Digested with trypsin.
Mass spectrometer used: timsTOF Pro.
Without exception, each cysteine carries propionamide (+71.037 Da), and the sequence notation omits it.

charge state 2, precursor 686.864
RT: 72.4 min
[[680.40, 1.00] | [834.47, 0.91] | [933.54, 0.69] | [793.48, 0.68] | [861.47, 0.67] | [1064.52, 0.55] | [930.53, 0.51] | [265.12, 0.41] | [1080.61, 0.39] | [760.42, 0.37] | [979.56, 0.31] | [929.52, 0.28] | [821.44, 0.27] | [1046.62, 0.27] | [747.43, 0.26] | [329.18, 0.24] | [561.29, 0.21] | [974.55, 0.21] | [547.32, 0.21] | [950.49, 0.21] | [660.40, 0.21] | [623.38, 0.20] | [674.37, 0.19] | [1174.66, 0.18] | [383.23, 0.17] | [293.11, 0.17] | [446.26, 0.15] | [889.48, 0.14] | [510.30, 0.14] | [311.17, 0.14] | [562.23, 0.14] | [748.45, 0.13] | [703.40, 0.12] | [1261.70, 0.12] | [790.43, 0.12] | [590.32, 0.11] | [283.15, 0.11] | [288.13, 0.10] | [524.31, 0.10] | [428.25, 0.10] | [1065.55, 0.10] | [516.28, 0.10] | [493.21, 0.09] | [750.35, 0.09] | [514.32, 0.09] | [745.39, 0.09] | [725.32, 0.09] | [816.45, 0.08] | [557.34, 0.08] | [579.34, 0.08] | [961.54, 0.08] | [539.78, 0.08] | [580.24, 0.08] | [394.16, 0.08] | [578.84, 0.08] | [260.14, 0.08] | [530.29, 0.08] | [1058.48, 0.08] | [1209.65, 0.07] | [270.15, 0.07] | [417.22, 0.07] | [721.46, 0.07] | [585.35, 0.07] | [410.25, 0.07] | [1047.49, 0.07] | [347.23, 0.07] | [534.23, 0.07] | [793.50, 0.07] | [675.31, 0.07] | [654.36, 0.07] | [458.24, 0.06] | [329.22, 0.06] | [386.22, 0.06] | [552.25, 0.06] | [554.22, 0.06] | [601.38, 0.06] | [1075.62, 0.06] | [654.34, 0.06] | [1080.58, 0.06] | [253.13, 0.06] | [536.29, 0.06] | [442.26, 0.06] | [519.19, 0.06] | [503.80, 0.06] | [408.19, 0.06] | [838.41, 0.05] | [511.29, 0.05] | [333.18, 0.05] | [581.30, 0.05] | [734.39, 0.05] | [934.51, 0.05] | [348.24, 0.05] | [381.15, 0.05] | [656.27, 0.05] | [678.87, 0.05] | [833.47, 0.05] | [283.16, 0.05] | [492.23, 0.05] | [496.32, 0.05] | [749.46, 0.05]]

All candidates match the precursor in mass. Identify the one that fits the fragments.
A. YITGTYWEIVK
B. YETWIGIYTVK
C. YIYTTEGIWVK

Select B (YETWIGIYTVK).

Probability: 0.99
Assignments: 680.40 is y6, 793.48 is y7, 265.12 is a2, 1080.61 is y9, 979.56 is y8, 623.38 is y5, 293.11 is b2, 510.30 is y4, 562.23 is b4-H2O, 750.35 is b6, 961.54 is y8-H2O, 580.24 is b4, 394.16 is b3, 1209.65 is y10, 347.23 is y3, 675.31 is b5-H2O, 329.22 is y3-H2O, 552.25 is a4